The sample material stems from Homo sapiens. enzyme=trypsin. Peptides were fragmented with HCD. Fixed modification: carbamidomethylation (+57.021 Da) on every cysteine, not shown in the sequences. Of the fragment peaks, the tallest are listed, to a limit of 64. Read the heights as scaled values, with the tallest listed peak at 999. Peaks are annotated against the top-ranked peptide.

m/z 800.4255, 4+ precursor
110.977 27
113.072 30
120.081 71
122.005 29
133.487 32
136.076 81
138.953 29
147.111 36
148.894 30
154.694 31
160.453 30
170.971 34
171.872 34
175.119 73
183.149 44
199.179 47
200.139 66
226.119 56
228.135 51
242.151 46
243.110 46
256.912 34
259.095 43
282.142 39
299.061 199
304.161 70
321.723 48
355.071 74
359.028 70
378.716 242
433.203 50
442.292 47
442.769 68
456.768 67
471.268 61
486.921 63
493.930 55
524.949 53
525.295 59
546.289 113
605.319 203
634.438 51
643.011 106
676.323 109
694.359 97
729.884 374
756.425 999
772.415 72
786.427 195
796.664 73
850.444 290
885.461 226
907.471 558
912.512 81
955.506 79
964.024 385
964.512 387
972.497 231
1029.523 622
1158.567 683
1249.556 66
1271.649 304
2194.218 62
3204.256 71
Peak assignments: 175.119 -> y1, 200.139 -> int. KA, 228.135 -> int. LN, 242.151 -> int. LQ, 243.110 -> int. QN, 259.095 -> int. EE, 304.161 -> y2, 378.716 -> y6(2+), 433.203 -> y3, 456.768 -> b8(2+), 471.268 -> b4, 486.921 -> b14(3+), 546.289 -> y4, 605.319 -> b17(3+), 643.011 -> b18(3+), 694.359 -> b13(2+), 729.884 -> b14(2+), 756.425 -> y6, 786.427 -> b15(2+), 850.444 -> b16(2+), 885.461 -> y7, 907.471 -> b17(2+), 912.512 -> b8, 955.506 -> b18-NH3(2+), 964.024 -> b18(2+), 972.497 -> y8, 1029.523 -> y9, 1158.567 -> y10, 1271.649 -> y11
Possible sequences:
1) RKADLNTITESSAALQNLIEGSEPILEER via the M+1 peak - probable
Modifications: none
Calculated mass: 3196.6575 Da
Matched intensity: 74%
Cleavages seen: 17 of 28
Species: Homo sapiens
Measured neutral mass: 3197.673 Da (M+1 peak)